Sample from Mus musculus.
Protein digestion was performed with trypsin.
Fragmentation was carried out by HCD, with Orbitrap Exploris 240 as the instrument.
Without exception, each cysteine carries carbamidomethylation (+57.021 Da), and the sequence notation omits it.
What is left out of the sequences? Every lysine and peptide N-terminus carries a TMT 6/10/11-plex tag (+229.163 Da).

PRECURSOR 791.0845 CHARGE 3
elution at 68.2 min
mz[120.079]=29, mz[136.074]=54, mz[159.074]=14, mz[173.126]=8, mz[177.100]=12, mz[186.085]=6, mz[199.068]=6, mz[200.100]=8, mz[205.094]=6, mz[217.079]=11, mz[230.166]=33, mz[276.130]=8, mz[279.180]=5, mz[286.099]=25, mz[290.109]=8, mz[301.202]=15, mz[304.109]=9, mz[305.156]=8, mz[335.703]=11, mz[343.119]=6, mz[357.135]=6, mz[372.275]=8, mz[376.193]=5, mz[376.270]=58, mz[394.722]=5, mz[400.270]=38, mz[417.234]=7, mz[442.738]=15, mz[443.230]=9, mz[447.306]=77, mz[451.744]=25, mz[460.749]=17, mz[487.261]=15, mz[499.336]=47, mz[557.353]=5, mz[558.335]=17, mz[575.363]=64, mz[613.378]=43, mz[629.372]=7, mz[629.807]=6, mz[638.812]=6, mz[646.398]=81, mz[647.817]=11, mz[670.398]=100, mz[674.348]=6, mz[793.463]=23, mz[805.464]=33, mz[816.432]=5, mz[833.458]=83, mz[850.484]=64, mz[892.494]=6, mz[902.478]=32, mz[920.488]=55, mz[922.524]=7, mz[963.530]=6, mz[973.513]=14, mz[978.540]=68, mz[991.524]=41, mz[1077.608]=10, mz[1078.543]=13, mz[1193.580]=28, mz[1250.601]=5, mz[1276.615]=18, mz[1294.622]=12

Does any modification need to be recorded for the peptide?
No, there is none to report.

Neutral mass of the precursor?
2370.232 Da; that is (m/z − 1.00728) times 3.

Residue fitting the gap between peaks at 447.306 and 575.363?
The gap comes to 128.057. The residue that fits is glutamine (Q), residue mass 128.059.

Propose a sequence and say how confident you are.
AVVNGYSASDTVGAGFAQAK, probability 99%

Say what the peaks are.
120.079 Imm-F, 136.074 Imm-Y, 159.074 int. SA, 177.100 int. GF-CO, 186.085 int. GAG, 199.068 int. DT-H2O, 200.100 int. AQ, 205.094 int. GF, 217.079 int. DT, 230.166 whole tag, 276.130 int. AGF, 286.099 int. SDT-H2O, 301.202 b1+, 304.109 int. SDT, 372.275 a2+, 376.270 y1+, 400.270 b2+, 417.234 y6-NH3++, 447.306 y2+, 499.336 b3+, 557.353 y3-H2O+, 558.335 y3-NH3+, 575.363 y3+, 613.378 b4+, 629.372 y4-NH3+, 646.398 y4+, 670.398 b5+, 793.463 y5+, 805.464 a6+, 816.432 b6-NH3+, 833.458 b6+, 850.484 y6+, 892.494 a7+, 902.478 b7-H2O+, 920.488 b7+, 963.530 a8+, 973.513 b8-H2O+, 978.540 y8+, 991.524 b8+, 1077.608 y9+, 1193.580 b10+, 1276.615 b11-H2O+, 1294.622 b11+

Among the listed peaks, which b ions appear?
b1, b2, b3, b4, b5, b6, b7, b8, b10 and b11.